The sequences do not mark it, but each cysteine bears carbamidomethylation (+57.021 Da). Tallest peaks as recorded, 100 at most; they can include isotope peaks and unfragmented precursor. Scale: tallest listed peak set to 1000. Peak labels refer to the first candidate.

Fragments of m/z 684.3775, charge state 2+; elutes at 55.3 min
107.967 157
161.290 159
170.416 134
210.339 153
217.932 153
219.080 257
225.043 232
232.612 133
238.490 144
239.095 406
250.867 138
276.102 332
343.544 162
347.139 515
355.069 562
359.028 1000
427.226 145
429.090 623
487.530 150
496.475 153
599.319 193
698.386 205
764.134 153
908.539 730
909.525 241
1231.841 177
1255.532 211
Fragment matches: y6 (599.32), y7 (698.39), y9 (908.54), b2 (219.08), b3 (276.10), b4 (347.14)
Candidates:
  M[Oxidation]AGAIPLVTAGSQK[Label:13C(6)15N(2)], 90%
Modified residues: oxidation on M1 and a heavy SILAC label on K14
Elemental formula: C52[13C]6H102N14[15N]2O19S
Calculated monoisotopic mass: 1366.7370 Da
Bonds covered: 6 of 13
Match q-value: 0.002
Taxon: Homo sapiens
Order taken from the database: M1-A2, P6-L7, T9-K14

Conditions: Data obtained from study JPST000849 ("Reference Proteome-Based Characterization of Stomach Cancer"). The biological material was derived from Homo sapiens. Recorded for this sample: strain: MKN-45; material: cells; health: stomach cancer; fraction: fraction 7. Cleavage enzyme: trypsin. How were the spectra acquired? On Q Exactive, using HCD.